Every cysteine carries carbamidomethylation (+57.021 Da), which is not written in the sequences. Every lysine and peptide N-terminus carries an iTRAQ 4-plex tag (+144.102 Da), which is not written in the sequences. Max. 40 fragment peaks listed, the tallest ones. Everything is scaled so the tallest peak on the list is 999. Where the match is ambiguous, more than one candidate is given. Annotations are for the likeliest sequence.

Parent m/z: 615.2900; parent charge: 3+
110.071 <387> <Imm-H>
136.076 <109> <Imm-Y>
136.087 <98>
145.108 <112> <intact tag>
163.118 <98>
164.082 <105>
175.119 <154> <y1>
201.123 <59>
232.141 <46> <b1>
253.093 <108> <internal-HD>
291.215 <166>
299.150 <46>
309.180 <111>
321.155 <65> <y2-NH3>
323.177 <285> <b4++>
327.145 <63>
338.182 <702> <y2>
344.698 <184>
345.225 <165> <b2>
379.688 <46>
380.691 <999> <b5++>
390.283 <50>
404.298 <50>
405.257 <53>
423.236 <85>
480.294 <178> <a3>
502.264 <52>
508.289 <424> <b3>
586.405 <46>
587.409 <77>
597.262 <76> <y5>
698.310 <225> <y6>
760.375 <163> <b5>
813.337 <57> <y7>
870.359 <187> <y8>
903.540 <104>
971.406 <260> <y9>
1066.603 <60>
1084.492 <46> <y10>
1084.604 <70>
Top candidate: SLYHDITGDTSGDYR (99%)
Monoisotopic mass: 1842.8506 Da | Error: -1.3 ppm | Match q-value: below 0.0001 | Source protein: Annexin A11 (Anxa11, P97384) | Species: Mus musculus | Observed mass: 1842.848 Da

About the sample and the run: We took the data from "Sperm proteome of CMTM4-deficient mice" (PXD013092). Sample origin: Mus musculus. Conditions of this sample: material: sperm; itraq mix: Cmtm4 knockout and wild type. Enzyme: trypsin. Run on Q Exactive.